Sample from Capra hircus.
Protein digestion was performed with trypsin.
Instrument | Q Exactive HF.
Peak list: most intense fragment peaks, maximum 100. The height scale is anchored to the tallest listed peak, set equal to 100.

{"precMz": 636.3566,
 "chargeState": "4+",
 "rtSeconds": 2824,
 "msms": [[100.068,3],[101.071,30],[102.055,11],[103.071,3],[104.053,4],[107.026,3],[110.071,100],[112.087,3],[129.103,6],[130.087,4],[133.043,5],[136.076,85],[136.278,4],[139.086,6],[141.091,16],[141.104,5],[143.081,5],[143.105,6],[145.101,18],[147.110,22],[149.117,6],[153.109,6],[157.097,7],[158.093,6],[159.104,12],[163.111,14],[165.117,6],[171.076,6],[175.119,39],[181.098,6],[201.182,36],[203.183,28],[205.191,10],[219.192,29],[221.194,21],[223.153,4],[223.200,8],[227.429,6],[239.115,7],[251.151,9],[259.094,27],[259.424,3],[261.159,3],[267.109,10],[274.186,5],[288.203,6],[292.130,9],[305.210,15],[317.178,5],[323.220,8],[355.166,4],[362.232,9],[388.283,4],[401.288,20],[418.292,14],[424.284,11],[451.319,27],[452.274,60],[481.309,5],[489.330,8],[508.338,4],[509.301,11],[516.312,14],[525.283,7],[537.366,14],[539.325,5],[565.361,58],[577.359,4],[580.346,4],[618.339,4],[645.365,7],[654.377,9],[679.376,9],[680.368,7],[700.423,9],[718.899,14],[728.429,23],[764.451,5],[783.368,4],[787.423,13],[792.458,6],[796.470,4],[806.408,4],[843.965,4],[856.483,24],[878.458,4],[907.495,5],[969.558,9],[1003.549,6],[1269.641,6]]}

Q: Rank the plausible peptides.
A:
  (+304.21)-FLYQLHETEK(+304.21)EDLIR, 0.99

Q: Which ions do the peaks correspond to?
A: 101.071 = immonium Q | 102.055 = immonium E | 110.071 = immonium H | 112.087 = immonium R-NH3 | 136.076 = immonium Y | 158.093 = y1-NH3 | 175.119 = y1 | 223.153 = internal LH-CO | 239.115 = internal HE-CO | 251.151 = internal LH | 267.109 = internal HE | 288.203 = y2 | 292.130 = internal YQ | 305.210 = tag ion | 401.288 = y3 | 424.284 = a1 | 452.274 = b1 | 516.312 = y4 | 525.283 = y10+++ | 537.366 = a2 | 539.325 = y6++ | 565.361 = b2 | 618.339 = b7++ | 645.365 = y5 | 654.377 = y8++ | 700.423 = a3 | 718.899 = y9++ | 728.429 = b3 | 787.423 = y10++ | 843.965 = y11++ | 856.483 = b4 | 969.558 = b5